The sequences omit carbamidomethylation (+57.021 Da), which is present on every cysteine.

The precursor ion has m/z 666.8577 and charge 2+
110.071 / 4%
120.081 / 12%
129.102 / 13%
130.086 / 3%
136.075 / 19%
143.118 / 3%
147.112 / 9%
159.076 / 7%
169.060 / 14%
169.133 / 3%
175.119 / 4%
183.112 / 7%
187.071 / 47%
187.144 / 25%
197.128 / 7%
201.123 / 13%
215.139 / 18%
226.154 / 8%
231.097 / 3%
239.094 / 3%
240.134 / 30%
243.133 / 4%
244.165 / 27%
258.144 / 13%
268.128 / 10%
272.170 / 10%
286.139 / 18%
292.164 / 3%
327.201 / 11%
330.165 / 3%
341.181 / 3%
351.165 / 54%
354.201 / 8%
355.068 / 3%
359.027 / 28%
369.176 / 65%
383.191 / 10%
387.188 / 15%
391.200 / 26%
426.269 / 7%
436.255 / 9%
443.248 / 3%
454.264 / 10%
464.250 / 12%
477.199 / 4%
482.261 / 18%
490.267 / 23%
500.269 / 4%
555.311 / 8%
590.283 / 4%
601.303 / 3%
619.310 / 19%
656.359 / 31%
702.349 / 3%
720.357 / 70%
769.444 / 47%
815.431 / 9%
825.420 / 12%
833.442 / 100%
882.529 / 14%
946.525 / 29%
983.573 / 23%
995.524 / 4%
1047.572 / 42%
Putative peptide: EGVTILTEVM[+15.9949]PK 0.99
Modified residues: oxidation on M10
Chemical formula: C58H101N13O20S
Calculated mass: 1331.7007 Da
Explained intensity: 76%
Cleavages seen: 10 of 11
Neutral mass: 1331.701 Da
Marked peaks:
m/z 129.102: y1-H2O
m/z 130.086: y1-NH3
m/z 147.112: y1
m/z 159.076: a2
m/z 169.060: b2-H2O
m/z 183.112: int VT-H2O
m/z 187.071: b2
m/z 187.144: int TI-CO
m/z 197.128: int TI-H2O
m/z 201.123: int VT
m/z 215.139: int TI
m/z 226.154: y2-H2O
m/z 231.097: int TE
m/z 244.165: y2
m/z 258.144: a3
m/z 268.128: b3-H2O
m/z 286.139: b3
m/z 327.201: y3-CH4SO
m/z 330.165: int TEV
m/z 369.176: b4-H2O
m/z 387.188: b4
m/z 391.200: y3
m/z 426.269: y4-CH4SO
m/z 443.248: int LTEV
m/z 477.199: int TEVM[+15.9949]
m/z 482.261: b5-H2O
m/z 490.267: y4
m/z 500.269: b5
m/z 555.311: y5-CH4SO
m/z 601.303: y5-H2O
m/z 619.310: y5
m/z 656.359: y6-CH4SO
m/z 702.349: y6-H2O
m/z 720.357: y6
m/z 769.444: y7-CH4SO
m/z 815.431: y7-H2O
m/z 833.442: y7
m/z 882.529: y8-CH4SO
m/z 946.525: y8
m/z 983.573: y9-CH4SO
m/z 1047.572: y9

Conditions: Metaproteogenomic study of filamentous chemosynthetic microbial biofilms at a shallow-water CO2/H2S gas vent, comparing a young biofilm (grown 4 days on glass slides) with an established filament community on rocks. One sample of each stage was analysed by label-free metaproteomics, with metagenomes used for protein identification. Experimental condition: organism: microbial mat metagenome (Epsilon- and Gammaproteobacteria); material: filamentous microbial biofilm; setting: shallow-water marine gas vent, about 3 m depth; extract: total protein, Laemmli buffer and urea, in-gel trypsin digest; method: label-free nanoLC-MS/MS, C18, Q Exactive HF, data-dependent acquisition. The protein sample was treated with trypsin for digestion.